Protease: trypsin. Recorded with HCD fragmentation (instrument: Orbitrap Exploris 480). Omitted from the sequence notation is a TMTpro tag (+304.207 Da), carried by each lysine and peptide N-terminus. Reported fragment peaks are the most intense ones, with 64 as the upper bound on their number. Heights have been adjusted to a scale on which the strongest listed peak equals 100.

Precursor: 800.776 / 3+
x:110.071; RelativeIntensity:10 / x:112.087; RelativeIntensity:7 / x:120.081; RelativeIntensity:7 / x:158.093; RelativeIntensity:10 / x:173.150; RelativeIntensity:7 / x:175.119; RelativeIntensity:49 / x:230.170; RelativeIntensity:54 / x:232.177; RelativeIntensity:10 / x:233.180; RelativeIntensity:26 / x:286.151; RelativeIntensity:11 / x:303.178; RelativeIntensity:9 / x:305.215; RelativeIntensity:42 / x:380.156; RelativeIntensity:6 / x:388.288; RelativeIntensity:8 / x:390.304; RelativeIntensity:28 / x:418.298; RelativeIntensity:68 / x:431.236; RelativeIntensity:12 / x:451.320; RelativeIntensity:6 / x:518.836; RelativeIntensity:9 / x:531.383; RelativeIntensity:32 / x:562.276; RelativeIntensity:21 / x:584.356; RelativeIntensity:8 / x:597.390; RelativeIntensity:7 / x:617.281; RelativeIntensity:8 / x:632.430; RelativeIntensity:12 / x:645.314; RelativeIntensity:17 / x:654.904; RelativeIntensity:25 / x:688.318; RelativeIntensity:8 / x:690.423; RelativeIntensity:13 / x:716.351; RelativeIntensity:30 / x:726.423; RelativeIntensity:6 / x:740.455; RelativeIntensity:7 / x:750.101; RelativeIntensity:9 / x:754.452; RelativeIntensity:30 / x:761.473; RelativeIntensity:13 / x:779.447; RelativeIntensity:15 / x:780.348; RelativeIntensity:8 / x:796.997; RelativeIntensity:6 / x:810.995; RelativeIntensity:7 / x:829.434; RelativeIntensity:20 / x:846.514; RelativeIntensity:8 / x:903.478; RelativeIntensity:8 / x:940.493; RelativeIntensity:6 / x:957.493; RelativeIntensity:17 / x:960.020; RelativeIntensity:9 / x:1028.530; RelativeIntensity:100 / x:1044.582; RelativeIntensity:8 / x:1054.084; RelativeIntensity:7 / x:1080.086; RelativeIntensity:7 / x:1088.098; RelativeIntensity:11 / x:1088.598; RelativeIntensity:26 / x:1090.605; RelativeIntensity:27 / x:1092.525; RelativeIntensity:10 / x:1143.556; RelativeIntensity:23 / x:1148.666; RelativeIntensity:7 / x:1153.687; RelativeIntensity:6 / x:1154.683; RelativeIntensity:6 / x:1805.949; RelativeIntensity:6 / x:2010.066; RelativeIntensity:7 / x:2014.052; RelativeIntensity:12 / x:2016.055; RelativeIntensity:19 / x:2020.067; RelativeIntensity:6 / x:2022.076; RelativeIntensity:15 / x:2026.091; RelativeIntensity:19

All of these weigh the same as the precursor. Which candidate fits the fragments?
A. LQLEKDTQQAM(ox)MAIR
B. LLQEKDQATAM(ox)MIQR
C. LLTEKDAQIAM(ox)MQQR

C. Matching the b and y ions to the spectrum gives 2 for A, 4 for B and 16 for C.

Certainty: strong
Peak annotations: R-NH3 immonium = 112.087; y1-NH3 = 158.093; y1 = 175.119; y2-NH3 = 286.151; y2 = 303.178; intact tag = 305.215; a1 = 390.304; b1 = 418.298; y3 = 431.236; b2 = 531.383; y4 = 562.276; b5++ = 597.390; b3 = 632.430; y5-CH4SO = 645.314; b6++ = 654.904; b7++ = 690.423; y6-CH4SO = 716.351; b8++ = 754.452; b4 = 761.473; precursor-CH4SO+++ = 779.447; y6 = 780.348; b9++ = 810.995; y7-CH4SO = 829.434; b10++ = 846.514; y8-CH4SO = 957.493; y9-CH4SO = 1028.530; y9 = 1092.525; y10-CH4SO = 1143.556; y13-CH4SO = 1805.949